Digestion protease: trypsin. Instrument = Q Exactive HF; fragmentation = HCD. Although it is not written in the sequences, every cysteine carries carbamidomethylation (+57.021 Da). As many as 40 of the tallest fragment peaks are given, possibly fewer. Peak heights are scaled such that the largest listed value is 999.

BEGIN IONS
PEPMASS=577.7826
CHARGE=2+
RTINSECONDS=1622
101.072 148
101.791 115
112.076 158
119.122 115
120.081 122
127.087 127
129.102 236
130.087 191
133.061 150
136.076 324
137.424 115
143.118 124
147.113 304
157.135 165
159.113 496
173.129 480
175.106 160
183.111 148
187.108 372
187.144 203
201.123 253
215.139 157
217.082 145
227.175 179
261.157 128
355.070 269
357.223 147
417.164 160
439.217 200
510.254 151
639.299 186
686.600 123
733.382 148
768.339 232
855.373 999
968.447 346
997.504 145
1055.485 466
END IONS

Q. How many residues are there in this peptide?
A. Its length is 10 residues.

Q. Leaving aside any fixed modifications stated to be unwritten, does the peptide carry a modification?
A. No, there is none to report.

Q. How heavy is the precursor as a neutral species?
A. With 1.00728 as the proton mass, (m/z − 1.00728) × 2 = 1153.551 Da.

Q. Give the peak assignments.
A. y1 147.113, y3 439.217, y4 510.254, y5 639.299, y6 768.339, y7 855.373, y8 968.447, y9 1055.485, b2 187.108, y1-18 129.102, y1-17 130.087, a2 159.113, internal SI-28 173.129, internal SI-18 183.111, internal SI 201.123, internal SE 217.082, internal SEEA 417.164, Y immonium 136.076

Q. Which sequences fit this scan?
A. VSISEEAYEK
Conf.: very strong
Runners-up: nothing close